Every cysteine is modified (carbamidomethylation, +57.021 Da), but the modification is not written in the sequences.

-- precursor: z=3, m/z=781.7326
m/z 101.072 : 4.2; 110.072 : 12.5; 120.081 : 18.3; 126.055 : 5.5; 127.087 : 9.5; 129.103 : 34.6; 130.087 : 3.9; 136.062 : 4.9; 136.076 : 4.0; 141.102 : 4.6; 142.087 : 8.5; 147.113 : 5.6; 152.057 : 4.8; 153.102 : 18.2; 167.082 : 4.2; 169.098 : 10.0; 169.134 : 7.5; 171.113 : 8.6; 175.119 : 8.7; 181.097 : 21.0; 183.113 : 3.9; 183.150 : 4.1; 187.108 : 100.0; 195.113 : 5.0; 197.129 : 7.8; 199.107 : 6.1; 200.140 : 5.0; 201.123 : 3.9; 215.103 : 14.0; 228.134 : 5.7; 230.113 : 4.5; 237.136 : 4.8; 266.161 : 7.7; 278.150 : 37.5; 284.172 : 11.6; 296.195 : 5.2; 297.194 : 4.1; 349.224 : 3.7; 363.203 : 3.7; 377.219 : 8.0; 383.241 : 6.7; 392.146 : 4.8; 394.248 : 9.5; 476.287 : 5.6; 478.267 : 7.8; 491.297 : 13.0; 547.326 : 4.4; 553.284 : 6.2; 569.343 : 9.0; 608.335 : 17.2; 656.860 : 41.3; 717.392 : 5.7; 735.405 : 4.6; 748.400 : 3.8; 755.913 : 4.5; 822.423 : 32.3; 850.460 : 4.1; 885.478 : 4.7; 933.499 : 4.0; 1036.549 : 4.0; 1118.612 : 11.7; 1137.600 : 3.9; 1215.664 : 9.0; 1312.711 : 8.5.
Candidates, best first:
1. T[Phospho]PPVVASTPTPPPAKPTAPSHGR 0.95
Modifications: phosphorylation on T1; Molecular formula: C101H164N29O33P; Mass error: -1.0 ppm; Share of listed intensity explained: 41%; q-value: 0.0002; Protein: MIF4G domain-containing protein (NCU07868, U9WGE0); Protein positions: 585-607; Organism: Neurospora crassa; Stretches of unproven order: T1-V5, A6-T8, P9-T10, P13-K15, P16-A18, P19-G22
Assigned peaks:
Imm-H: 110.072
y1: 175.119
b2-H3PO4: 181.097
b3-H3PO4: 278.150
int PVV: 296.195
int PAK: 297.194
int PPPA: 363.203
b4-H3PO4: 377.219
int PPAK: 394.248
b5-H3PO4: 476.287
int PPPAK: 491.297
b6-H3PO4: 547.326
y5: 553.284
y12²⁺: 608.335
y13²⁺: 656.860
b8-H3PO4: 735.405
y15²⁺: 755.913
y8: 822.423
y18²⁺: 885.478
b10-H3PO4: 933.499
y11: 1118.612
y12: 1215.664
y13: 1312.711

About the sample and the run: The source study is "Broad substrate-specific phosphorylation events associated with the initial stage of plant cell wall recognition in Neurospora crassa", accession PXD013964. The biological material was derived from Neurospora crassa. The digesting enzyme was trypsin. The mass spectrometer used for acquisition was Q Exactive.